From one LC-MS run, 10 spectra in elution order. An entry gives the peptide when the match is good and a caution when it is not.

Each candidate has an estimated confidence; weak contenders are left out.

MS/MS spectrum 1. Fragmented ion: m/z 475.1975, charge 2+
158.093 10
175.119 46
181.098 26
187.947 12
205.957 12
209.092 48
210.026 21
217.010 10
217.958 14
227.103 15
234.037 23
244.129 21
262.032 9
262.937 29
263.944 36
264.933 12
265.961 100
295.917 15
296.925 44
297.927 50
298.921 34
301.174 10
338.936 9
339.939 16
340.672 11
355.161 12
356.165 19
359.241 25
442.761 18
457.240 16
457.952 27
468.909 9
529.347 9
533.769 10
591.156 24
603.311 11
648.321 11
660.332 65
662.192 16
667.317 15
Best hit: unknown

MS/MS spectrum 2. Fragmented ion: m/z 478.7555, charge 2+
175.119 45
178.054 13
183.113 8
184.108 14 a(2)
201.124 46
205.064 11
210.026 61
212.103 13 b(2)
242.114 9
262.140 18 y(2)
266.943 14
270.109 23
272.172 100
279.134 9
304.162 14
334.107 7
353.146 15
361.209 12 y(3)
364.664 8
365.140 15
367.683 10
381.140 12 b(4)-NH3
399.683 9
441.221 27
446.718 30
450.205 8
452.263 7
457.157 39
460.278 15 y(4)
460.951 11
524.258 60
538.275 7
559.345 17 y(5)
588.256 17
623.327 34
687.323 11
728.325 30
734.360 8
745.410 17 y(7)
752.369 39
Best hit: (+26.02)-ANGEVVVDK
Confidence: very weak, 35%

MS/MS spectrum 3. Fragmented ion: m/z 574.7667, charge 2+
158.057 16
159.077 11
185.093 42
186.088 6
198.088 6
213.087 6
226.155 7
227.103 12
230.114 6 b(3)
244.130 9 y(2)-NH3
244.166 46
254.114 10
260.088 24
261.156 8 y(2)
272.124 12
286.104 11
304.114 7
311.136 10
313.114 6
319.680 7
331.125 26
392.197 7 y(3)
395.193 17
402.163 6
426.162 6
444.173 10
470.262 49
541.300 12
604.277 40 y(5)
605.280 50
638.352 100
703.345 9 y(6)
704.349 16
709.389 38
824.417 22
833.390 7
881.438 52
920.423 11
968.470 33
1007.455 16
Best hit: AASSEVPDMNK
Confidence: strong, 85%
Modified residues: none
Matched intensity: 10%

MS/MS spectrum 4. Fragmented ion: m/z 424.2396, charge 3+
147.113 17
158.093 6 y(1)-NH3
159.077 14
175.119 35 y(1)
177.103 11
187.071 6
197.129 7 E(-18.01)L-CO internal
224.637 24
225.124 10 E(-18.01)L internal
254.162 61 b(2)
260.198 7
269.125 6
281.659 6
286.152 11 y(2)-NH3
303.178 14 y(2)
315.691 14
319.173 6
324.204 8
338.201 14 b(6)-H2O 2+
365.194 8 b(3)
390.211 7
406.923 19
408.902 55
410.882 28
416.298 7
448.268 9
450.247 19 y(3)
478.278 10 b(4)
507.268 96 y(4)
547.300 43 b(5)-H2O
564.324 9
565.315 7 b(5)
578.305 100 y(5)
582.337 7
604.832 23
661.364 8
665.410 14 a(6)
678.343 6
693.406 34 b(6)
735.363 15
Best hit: RPE(-18.01)LSKAGFQR
Confidence: strong, 85%
Modified residues: dehydration on E3
Matched intensity: 61%

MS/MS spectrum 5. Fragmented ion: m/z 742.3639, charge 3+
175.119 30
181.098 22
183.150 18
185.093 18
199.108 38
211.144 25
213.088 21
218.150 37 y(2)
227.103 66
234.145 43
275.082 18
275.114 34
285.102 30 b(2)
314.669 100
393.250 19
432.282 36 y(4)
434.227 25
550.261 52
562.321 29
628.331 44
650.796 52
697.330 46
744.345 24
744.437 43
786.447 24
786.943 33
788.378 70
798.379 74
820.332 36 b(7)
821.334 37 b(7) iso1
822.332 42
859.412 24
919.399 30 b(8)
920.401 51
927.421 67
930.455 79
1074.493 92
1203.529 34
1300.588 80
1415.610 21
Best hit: M(+15.99)HSIN(+0.98)GYVYC(+57.02)NQPLVTIAK
Confidence: moderate, 65%

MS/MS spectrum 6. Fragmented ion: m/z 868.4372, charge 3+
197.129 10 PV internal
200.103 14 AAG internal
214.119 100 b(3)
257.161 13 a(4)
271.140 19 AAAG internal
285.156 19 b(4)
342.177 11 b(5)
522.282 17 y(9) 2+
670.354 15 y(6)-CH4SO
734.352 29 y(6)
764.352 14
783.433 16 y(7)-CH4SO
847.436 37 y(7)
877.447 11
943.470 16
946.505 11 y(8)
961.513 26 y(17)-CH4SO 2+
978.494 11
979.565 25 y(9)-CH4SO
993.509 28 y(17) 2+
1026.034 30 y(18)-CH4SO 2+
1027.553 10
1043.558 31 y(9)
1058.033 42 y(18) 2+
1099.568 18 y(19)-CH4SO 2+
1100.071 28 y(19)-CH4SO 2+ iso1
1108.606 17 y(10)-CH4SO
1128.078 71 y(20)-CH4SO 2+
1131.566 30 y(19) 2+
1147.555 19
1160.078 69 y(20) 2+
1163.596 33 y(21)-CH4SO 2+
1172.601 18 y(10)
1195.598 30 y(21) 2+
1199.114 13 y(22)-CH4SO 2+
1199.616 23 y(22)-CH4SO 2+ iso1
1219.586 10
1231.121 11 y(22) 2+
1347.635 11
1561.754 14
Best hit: AAAAGFEKGID(-18.01)RFDEPVLSM(+15.99)RPLD
Confidence: very weak, 15%
Not ruled out: AAAAGFEKGIDRFD(-18.01)EPVLSM(+15.99)RPLD (very weak, 15%)
The fragments leave the site open.

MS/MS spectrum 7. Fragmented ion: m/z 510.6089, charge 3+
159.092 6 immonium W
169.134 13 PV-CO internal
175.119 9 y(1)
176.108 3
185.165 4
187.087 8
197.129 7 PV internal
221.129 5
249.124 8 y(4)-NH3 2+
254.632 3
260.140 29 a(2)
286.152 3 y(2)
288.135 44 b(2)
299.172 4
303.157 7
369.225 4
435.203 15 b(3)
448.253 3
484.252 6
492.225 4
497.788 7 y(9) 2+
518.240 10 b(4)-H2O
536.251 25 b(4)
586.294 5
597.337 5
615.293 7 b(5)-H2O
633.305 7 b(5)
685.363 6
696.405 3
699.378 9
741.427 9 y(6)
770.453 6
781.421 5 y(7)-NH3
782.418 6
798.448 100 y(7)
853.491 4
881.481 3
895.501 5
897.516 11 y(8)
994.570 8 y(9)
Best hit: TWFTPVGKVLDE(-18.01)R
Confidence: moderate, 65%
Not ruled out: TWFTPVGKVLD(-18.01)ER (very weak, 20%)
The fragments leave the site open.

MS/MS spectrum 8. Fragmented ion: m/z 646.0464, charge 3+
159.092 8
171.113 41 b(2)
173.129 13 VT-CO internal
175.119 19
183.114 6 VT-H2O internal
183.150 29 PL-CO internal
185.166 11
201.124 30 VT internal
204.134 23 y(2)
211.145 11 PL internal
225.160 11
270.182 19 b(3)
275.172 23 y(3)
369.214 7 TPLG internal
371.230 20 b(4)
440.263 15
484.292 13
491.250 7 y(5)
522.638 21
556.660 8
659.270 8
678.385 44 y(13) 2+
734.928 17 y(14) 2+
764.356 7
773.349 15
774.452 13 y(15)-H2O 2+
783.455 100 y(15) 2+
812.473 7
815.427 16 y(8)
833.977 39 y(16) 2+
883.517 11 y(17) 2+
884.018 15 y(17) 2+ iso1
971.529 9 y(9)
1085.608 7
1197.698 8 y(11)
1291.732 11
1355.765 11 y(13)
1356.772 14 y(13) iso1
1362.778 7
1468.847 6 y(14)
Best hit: GLVTPLGTLLRPLNSEAGK
Confidence: very strong, 99%
Modified residues: none
Matched intensity: 76%

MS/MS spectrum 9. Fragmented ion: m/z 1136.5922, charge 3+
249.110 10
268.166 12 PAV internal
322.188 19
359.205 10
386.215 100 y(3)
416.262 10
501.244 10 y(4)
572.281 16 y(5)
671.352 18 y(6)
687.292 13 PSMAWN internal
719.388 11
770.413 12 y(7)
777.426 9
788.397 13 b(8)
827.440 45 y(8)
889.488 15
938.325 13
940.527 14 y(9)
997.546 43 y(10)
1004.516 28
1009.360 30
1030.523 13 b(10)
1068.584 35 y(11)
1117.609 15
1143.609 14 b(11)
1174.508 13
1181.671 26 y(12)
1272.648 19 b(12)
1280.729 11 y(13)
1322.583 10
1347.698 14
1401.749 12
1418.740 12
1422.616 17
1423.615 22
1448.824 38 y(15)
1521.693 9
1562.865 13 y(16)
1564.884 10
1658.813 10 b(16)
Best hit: FASPTQGVLEIEPSMAWNPAVLAGIGVVADPNR picked at isotope +1
Confidence: very strong, 99%
Modified residues: none
Matched intensity: 62%

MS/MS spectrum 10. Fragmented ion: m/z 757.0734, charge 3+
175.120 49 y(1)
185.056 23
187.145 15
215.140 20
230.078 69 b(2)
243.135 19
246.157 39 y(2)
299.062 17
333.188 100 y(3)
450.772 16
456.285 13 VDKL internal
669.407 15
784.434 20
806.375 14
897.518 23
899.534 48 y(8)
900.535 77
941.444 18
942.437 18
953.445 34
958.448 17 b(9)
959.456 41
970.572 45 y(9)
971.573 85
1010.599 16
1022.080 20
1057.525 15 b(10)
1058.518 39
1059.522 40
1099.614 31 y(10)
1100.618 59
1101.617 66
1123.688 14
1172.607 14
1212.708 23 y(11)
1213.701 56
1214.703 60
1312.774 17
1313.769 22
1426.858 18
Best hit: DNTGDVDKLVLEAE(-18.01)TILKSAR
Confidence: very weak, 30%
Not ruled out: DNTGDVDKLVLEAET(-18.01)ILKSAR (very weak, 10%)
The fragments leave the site open.

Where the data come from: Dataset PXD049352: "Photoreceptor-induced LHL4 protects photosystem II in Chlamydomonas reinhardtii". In terms of species, the sample is from Chlamydomonas reinhardtii. Peptides were produced with trypsin as the protease. Acquisition instrument: Orbitrap Exploris 480.